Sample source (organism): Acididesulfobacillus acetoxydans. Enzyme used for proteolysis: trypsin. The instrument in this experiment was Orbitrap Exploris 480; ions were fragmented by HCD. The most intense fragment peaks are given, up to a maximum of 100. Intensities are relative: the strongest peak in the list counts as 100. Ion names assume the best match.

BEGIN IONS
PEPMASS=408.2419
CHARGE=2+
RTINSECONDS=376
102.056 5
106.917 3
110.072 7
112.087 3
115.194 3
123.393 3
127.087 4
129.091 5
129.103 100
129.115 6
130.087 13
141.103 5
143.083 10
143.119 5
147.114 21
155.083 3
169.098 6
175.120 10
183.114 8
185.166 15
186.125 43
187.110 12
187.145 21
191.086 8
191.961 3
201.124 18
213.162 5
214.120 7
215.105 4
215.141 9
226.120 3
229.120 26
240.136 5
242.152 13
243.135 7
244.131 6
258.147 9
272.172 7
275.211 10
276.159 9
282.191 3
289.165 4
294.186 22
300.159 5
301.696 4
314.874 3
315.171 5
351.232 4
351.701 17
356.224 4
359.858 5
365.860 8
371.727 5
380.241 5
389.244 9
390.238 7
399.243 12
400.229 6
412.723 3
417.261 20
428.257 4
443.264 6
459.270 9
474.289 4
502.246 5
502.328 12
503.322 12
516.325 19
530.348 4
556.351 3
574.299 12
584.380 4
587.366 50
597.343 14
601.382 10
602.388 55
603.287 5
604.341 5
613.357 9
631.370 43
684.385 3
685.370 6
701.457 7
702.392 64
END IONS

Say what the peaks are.
112.09 immonium R-NH3 | 129.10 y1-H2O | 129.12 immonium R | 130.09 y1-NH3 | 147.11 y1 | 201.12 a2 | 229.12 b2 | 294.19 y5^2+ | 300.16 b3 | 351.70 y6^2+ | 399.24 precursor-H2O^2+ | 400.23 y3-NH3 | 417.26 y3 | 516.33 y4 | 587.37 y5 | 684.39 y6-H2O | 685.37 y6-NH3 | 702.39 y6

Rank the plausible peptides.
  LDAVNRK [high]

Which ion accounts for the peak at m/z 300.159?
The ion at m/z 300.159 is b3, corresponding to the first 3 residues (LDA), charge 1+.

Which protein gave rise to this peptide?
Uncharacterized protein (DEACI_0150, A0A8S0WKQ0), residues 201 to 207.

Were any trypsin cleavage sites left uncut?
The count is 1, after R6.